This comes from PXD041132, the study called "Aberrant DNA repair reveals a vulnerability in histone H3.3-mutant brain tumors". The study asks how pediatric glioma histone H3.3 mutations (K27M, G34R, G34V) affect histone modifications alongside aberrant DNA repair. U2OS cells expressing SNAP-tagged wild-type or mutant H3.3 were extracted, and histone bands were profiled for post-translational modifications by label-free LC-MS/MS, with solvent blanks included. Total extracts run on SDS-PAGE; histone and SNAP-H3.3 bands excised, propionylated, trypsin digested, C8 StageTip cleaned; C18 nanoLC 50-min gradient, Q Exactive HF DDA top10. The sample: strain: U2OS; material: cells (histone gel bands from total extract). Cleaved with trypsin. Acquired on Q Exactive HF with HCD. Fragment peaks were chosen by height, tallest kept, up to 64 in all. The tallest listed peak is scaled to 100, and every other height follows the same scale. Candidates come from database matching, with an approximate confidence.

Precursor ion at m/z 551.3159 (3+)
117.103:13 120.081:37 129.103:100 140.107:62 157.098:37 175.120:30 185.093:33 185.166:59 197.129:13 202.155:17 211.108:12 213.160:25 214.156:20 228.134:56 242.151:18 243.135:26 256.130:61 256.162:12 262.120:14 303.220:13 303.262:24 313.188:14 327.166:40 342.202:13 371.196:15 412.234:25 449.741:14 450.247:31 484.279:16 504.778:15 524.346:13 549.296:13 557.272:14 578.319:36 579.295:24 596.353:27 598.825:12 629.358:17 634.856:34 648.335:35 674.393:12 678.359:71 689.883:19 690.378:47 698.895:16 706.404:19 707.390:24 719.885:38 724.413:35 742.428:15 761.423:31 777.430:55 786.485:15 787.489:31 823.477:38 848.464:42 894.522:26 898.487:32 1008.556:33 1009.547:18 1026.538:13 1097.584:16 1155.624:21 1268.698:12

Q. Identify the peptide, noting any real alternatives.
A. GVVQLFNAVQK(+56.03)HQK
Confidence: highly likely, 85%

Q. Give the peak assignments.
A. 120.081 immonium F, 129.103 a2+, 157.098 b2+, 256.162 b3+, 412.234 y3+, 450.247 internal QK(+56.03)H, 504.778 y8++, 578.319 y9++, 596.353 y4+, 634.856 y10++, 690.378 y11-NH3++, 698.895 y11++, 707.390 y5-NH3+, 724.413 y5+, 823.477 y6+, 894.522 y7+, 1008.556 y8+, 1155.624 y9+, 1268.698 y10+

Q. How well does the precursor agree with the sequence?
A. The calculated m/z comes out at 551.3141, for an error of +3.2 ppm.

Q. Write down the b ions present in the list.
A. b2 and b3.

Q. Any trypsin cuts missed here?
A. The peptide contains none.

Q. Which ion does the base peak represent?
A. m/z 129.103 is due to a2+, that is, the first 2 residues (GV), charge 1+, minus CO.